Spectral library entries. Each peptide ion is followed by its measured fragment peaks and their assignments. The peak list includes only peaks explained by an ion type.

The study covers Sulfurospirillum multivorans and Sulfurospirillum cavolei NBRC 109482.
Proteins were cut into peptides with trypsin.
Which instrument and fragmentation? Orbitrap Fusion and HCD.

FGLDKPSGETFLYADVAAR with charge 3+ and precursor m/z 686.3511
<pre>
120.081  14 [imm F];
136.076  30 [imm Y];
158.092  1 [y1-NH3+];
175.119  9 [y1+];
177.102  3 [a2+];
205.097  8 [b2+];
207.113  5 [YA-CO internal];
221.128  5 [TF-CO internal];
229.129  2 [y2-NH3+];
233.165  5 [FL-CO internal];
235.108  4 [YA internal];
244.129  4 [DK internal];
246.156  4 [y2+];
249.123  4 [TF internal];
249.160  7 [LY-CO internal];
261.160  2 [FL internal];
277.155  3 [LY internal];
286.140  3 [GLD internal];
317.193  9 [y3+];
318.181  2 [b3+];
350.135  4 [YAD internal];
357.177  2 [ADVA internal];
371.156  5 [PSGE internal];
383.198  2 [y7++];
416.262  30 [y4+];
433.208  7 [b4+];
466.230  2 [b9++];
472.204  2 [PSGET internal];
507.749  10 [b10-H2O++];
516.754  6 [b10++];
531.289  36 [y5+];
543.294  1 [b5-H2O+];
561.304  6 [b5+];
581.283  4 [b11-H2O++];
590.288  4 [b11++];
602.326  63 [y6+];
619.273  3 [PSGETF internal];
745.389  1 [b7+];
765.390  100 [y7+];
802.410  2 [b8+];
878.474  30 [y8+];
913.442  1 [b9-H2O+];
931.453  10 [b9+];
955.487  2 [y18++];
1014.490  15 [b10-H2O+];
1025.543  6 [y9+];
1032.501  20 [b10+];
1126.589  2 [y10+];
1151.573  2 [a11+];
1161.558  4 [b11-H2O+];
1179.569  20 [b11+];
1292.654  7 [b12+];
1496.740  2 [y14+]
</pre>
Conf.: 99%